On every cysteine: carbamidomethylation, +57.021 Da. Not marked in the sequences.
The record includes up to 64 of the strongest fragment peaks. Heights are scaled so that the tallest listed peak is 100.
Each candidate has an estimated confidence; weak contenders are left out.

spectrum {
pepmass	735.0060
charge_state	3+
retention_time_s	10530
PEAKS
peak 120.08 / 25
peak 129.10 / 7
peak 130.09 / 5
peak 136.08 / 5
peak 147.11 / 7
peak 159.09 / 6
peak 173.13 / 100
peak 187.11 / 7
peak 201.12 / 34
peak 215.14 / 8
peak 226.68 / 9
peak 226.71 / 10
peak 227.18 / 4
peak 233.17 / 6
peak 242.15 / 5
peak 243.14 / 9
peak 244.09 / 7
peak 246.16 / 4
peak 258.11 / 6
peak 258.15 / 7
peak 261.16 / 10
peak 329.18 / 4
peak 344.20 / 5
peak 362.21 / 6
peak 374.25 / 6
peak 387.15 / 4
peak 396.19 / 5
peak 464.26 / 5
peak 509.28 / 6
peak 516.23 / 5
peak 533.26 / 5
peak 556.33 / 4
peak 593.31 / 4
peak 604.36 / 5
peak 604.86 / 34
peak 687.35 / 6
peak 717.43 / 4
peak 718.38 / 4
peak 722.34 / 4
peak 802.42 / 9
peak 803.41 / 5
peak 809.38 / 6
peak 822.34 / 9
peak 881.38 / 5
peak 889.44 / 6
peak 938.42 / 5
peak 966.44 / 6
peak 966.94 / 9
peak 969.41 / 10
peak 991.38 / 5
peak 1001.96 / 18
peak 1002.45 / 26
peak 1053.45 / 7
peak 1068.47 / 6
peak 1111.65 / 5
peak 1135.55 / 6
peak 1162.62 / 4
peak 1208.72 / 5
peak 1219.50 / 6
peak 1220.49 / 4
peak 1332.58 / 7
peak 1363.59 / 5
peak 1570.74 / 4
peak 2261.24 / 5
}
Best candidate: SIAGIDQWLEVFCEQEEK plus a sodium ion in place of a proton (+21.982 Da), site not determined (high, 90%)
From protein: DNA repair protein complementing XP-C cells (XPC, Q01831)
Precursor neutral mass: 2201.996 Da
Assignments: y1 = 147.11, y4 = 533.26, y6 = 822.34, y7 = 969.41, y8 = 1068.47, y9 = 1219.50, y10 = 1332.58, y13^2+ = 881.38, y15^2+ = 966.44, y16^2+ = 1001.96, b2 = 201.12, b4 = 329.18, b10 = 1135.55, y1-H2O = 129.10, y1-NH3 = 130.09, y2-H2O = 258.15, y4-NH3 = 516.23, a2 = 173.13, int. IAG = 242.15, int. DQ = 244.09, int. EQ = 258.11, imm F = 120.08, imm W = 159.09, y15^2+ isotope = 966.94, y16^2+ isotope = 1002.45

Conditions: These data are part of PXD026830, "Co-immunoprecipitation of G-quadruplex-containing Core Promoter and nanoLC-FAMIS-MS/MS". The biological material was derived from Homo sapiens. The peptides come from proteins digested with trypsin. The measurements used Orbitrap Exploris 480 as the mass spectrometer and HCD for fragmentation.